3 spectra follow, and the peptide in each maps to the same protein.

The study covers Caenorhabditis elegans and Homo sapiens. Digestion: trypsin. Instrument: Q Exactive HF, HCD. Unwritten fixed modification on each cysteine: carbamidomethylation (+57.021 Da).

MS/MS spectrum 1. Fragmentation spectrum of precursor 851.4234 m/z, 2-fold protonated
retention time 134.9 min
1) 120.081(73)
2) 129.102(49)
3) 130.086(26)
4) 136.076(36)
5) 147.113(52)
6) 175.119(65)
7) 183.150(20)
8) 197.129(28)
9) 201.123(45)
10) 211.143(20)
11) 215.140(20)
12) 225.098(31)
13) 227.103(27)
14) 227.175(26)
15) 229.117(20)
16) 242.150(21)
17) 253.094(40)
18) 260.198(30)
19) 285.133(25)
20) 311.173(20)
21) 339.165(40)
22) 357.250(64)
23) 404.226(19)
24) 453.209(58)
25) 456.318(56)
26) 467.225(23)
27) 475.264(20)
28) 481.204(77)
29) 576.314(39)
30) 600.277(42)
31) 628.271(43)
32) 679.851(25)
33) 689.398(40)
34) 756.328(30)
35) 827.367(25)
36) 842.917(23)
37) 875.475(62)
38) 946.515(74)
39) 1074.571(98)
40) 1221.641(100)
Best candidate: DLDHFQAWLTATQR 99%
Peak labels: 120.08 imm(F), 175.12 y1, 197.13 int. LT-H2O, 201.12 a2, 215.14 int. LT, 225.10 int. DH-CO, 229.12 b2, 253.09 int. DH, 285.13 int. HF, 404.23 y3, 453.21 a4, 475.26 y4, 481.20 b4, 576.31 y5, 600.28 a5, 628.27 b5, 679.85 y11++, 689.40 y6, 756.33 b6, 827.37 b7, 842.92 precursor-NH3++, 875.48 y7, 946.52 y8, 1074.57 y9, 1221.64 y10

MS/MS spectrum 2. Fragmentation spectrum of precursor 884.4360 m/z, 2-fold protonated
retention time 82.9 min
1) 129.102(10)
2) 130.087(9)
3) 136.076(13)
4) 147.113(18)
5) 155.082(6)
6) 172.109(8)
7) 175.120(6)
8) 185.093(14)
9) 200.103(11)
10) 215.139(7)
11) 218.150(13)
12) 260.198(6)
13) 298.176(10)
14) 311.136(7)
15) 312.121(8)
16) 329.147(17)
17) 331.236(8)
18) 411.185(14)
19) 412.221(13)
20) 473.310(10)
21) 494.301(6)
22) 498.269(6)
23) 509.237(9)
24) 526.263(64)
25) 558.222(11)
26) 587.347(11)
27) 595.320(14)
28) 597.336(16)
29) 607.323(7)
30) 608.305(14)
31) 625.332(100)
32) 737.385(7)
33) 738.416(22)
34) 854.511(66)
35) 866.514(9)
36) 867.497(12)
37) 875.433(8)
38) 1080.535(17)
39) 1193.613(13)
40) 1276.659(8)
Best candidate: QAEVM(+15.99)LSQQENYLAK 99%
Peak labels: 129.10 y1-H2O, 130.09 y1-NH3, 136.08 imm(Y), 147.11 y1, 172.11 a2, 200.10 b2, 218.15 y2, 311.14 b3-H2O, 312.12 b3-NH3, 329.15 b3, 331.24 y3, 411.19 b4-NH3, 494.30 y4, 558.22 b5-NH3, 737.39 y6, 875.43 precursor-H2O++, 1080.54 y9, 1193.61 y10, 1276.66 y11-CH4SO

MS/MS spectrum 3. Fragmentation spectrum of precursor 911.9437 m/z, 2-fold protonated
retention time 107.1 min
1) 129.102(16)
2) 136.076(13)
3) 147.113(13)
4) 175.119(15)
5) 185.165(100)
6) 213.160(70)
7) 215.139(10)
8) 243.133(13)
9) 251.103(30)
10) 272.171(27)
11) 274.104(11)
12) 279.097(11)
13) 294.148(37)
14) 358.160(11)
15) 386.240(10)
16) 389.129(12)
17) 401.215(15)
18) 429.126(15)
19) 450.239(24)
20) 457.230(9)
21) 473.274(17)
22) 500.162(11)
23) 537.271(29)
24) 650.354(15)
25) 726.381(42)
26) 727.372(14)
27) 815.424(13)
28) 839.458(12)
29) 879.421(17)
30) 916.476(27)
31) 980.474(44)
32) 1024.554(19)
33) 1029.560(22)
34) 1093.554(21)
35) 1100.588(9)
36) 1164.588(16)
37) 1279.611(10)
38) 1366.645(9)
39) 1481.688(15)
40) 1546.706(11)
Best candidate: VLEDSDALTNDLSGVM(+15.99)K 99%
Peak labels: 129.10 y1-H2O, 147.11 y1, 185.17 a2, 213.16 b2, 215.14 int. LT, 243.13 int. LE, 274.10 int. SDA, 294.15 y2, 358.16 int. LED, 386.24 y4-CH4SO, 389.13 int. DSDA, 450.24 y4, 457.23 b4, 473.27 y5-CH4SO, 537.27 y5, 650.35 y6, 815.42 y8-CH4SO, 879.42 y8, 916.48 y9-CH4SO, 980.47 y9, 1029.56 y10-CH4SO, 1093.55 y10, 1100.59 y11-CH4SO, 1164.59 y11, 1279.61 y12, 1366.65 y13, 1481.69 y14

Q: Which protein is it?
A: Spectrin beta chain (unc-70, E0AHA7, Caenorhabditis elegans).